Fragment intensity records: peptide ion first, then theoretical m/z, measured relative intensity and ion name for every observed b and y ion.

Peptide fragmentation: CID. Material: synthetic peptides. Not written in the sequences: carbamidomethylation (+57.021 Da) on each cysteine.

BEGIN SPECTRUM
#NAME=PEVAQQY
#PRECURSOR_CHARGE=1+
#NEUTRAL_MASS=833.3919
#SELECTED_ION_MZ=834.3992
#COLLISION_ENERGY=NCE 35
mz,Rel. Int.,annotation
310.140,100,y2
326.171,250,b3
397.208,180,b4
438.198,90,y3
509.235,110,y4
525.267,589,b5
608.304,200,y5
653.325,999,b6
END SPECTRUM

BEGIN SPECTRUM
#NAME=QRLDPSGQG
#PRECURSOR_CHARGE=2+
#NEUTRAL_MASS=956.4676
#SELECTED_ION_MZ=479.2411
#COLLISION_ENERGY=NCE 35
mz,Rel. Int.,annotation
204.098,50,y2
261.119,40,y3
285.167,30,b2
348.151,20,y4
349.185,10,b6^2
377.696,90,b7^2
398.251,100,b3
441.725,999,b8^2
445.204,320,y5
513.278,350,b4
560.231,40,y6
610.331,30,b5
673.315,40,y7
697.363,120,b6
754.384,130,b7
END SPECTRUM

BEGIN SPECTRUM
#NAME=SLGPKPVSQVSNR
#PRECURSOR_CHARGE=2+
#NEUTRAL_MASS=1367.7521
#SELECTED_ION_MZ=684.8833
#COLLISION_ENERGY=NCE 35
mz,Rel. Int.,annotation
376.194,40,y3
443.741,20,y8^2
475.262,30,y4
483.293,20,b5
507.788,50,y9^2
556.315,90,y10^2
584.825,370,y11^2
603.321,30,y5
641.367,70,y12^2
690.353,50,y6
789.421,30,y7
886.474,999,y8
894.504,20,b9
993.573,20,b10
1014.569,30,y9
1111.622,30,y10
1168.643,50,y11
1194.648,20,b12
END SPECTRUM

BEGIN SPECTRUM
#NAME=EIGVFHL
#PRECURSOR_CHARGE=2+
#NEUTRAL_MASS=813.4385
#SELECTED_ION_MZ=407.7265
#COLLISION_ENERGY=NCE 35
mz,Rel. Int.,annotation
132.102,20,y1
243.134,40,b2
269.161,40,y2
286.663,30,y5^2
342.179,30,b6^2
343.205,20,y6^2
399.224,949,b4
416.229,999,y3
515.298,20,y4
572.319,170,y5
683.351,50,b6
END SPECTRUM

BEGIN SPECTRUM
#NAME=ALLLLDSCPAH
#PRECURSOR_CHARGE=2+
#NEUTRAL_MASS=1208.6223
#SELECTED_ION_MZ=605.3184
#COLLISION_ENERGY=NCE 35
mz,Rel. Int.,annotation
185.128,80,b2
227.114,50,y2
298.213,500,b3
324.167,370,y3
411.297,589,b4
456.716,60,y8^2
484.197,400,y4
513.258,569,y9^2
524.381,759,b5
569.800,60,y10^2
571.229,330,y5
639.408,130,b6
686.256,879,y6
726.440,210,b7
799.340,999,y7
886.470,310,b8
912.424,370,y8
1025.508,100,y9
1054.560,50,b10
END SPECTRUM